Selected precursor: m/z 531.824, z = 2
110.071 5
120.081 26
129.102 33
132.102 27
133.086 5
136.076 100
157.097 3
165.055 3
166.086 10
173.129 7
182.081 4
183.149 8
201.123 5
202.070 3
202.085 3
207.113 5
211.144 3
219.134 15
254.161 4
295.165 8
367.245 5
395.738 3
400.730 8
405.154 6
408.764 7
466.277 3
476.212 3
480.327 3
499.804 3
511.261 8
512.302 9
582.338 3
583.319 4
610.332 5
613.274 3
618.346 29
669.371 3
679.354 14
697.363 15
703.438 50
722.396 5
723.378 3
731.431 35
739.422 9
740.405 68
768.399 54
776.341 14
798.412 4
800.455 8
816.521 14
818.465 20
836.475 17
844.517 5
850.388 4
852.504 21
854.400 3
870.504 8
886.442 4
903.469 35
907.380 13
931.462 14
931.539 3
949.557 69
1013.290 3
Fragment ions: 132.102 = y(1) +L; 219.134 = y(2) +S; 583.319 = y(6); 739.422 = y(7) +R; 852.504 = y(8) +L; 949.557 = y(9) +P; 211.144 = b(2) +IP; 480.327 = b(4) +LR; 731.431 = b(7) +HGG; 844.517 = b(8) +L; 931.539 = b(9) +S; 466.277 = b(9)^2+; 201.123 = y(2)-H2O; 722.396 = y(7)-NH3; 183.149 = a(2); 703.438 = a(7); 816.521 = a(8); 367.245 = internal PLR; 618.346 = internal PLRHGG; 110.071 = imm(H)
Call: IPLRHGGLSL
ID confidence: 0.99
Elemental formula: C48H83N15O12
Matched intensity: 35%
Cleavages seen: 7 of 9
Observed mass: 1061.633 Da

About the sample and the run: Biological source: Homo sapiens. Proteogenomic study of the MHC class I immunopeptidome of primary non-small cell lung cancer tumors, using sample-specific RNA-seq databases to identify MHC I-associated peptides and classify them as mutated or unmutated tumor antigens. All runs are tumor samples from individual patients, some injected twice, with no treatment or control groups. Recorded for this sample: material: lung tumor tissue; clinical group: non-small cell lung carcinoma; extract: MHC class I immunoprecipitation (W6/32), eluted peptides. The peptides were not produced by a protease digestion step. Spectra from orbitrap.